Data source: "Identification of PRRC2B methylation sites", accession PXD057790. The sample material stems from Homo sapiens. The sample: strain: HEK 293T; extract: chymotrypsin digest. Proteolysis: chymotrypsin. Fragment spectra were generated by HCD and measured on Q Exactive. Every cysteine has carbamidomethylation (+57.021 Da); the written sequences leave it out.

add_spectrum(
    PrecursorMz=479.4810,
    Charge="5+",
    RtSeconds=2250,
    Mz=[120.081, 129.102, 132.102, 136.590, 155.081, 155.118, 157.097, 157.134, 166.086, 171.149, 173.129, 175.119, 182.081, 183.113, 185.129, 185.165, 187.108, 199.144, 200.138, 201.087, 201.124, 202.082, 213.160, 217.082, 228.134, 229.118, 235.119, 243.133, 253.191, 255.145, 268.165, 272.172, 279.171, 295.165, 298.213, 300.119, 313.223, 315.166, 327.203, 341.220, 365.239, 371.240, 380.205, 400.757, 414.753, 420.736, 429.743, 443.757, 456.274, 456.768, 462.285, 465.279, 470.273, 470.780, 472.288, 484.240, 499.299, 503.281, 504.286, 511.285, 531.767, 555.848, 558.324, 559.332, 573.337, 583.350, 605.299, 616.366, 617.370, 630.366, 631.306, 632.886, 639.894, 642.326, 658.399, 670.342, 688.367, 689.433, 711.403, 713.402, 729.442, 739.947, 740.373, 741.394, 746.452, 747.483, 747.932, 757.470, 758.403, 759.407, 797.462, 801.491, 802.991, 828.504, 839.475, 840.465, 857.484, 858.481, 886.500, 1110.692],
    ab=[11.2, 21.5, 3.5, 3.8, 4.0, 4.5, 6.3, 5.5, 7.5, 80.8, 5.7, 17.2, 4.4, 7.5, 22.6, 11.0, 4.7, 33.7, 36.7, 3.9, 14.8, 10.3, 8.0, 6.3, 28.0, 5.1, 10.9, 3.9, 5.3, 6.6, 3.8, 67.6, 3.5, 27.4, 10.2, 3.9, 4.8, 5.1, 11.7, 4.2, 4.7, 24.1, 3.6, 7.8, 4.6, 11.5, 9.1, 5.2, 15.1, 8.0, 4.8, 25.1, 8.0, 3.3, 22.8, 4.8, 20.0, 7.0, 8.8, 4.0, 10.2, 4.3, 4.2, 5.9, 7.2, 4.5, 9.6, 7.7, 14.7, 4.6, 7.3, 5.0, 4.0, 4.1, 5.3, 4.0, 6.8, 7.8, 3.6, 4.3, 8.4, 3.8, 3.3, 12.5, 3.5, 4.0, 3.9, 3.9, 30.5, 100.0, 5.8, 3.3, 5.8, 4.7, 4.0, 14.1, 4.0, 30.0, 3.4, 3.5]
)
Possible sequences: {"NLVIVKKGEKDIPGLTDTTVPR": "90%"}
Mods: none; Elemental formula: C106H185N29O33; Precursor error: -0.1 ppm; Intensity explained: 23%; Cleavages seen: 10 of 21; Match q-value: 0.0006; From protein: Small ribosomal subunit protein eS6 (RPS6, P62753); Protein positions: 110-131; Specificity: one end was not made by the enzyme
Peak identities:
- 175.119: y1
- 272.172: y2
- 136.590: y2(2+)
- 371.240: y3
- 472.288: y4
- 573.337: y5
- 688.367: y6
- 228.134: b2
- 327.203: b3
- 746.452: b14(2+)
- 802.991: b15(2+)
- 255.145: y2-NH3
- 200.138: a2
- 268.165: internal IPG
- 315.166: internal KGE
- 484.240: internal PGLTD